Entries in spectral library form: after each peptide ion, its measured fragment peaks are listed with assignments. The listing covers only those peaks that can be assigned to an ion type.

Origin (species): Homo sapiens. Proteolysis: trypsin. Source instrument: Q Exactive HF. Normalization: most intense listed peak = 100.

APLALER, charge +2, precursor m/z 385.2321
112.0870 1 Imm-R-NH3
141.1024 42 a(2)
157.1334 5 int. LA-CO
158.0928 3 y(1)-NH3
169.0974 29 b(2)
175.1190 30 y(1)
183.1494 46 int. PL-CO
185.1282 6 int. LA
211.1447 15 int. PL
215.1380 1 int. LE-CO
243.1334 2 int. LE
282.1814 9 b(3)
287.1343 7 y(2)-NH3
304.1614 5 y(2)
349.7132 36 y(6)++
400.2206 4 y(3)-NH3
417.2452 24 y(3)
471.2526 4 y(4)-NH3
488.2832 100 y(4)
601.3672 100 y(5)
681.3865 1 y(6)-NH3
698.4180 15 y(6)
Confidence: 0.99

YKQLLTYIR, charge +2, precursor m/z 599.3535
101.0713 20 Imm-Q
136.0751 34 Imm-Y
158.0920 17 y(1)-NH3
175.1189 49 y(1)
227.1747 19 int. LL
277.1550 5 int. YI
292.1655 27 b(2)
420.2236 17 b(3)
517.8223 18 y(8)++
552.3125 23 y(4)
665.4030 35 y(5)
778.4878 54 y(6)
889.5115 18 y(7)-NH3
906.5402 100 y(7)
Confidence: 0.99

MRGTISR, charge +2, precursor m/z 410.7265
104.0533 57 Imm-M
112.0873 24 Imm-R-NH3
158.0924 36 y(1)-NH3
175.1191 84 y(1)
245.1242 28 y(2)-NH3
262.1510 12 y(2)
271.1218 51 b(2)-NH3
288.1484 16 b(2)
336.6927 17 y(6)-NH3++
345.2060 13 y(6)++
401.7220 38 parent-H2O++
402.2160 34 parent-NH3++
446.2169 22 b(4)
515.2894 16 y(5)-H2O
531.3088 32 a(5)
533.3050 100 y(5)
559.3060 35 b(5)
618.3435 16 a(6)
628.3224 13 b(6)-H2O
646.3358 24 b(6)
672.3813 38 y(6)-NH3
Confidence: 0.98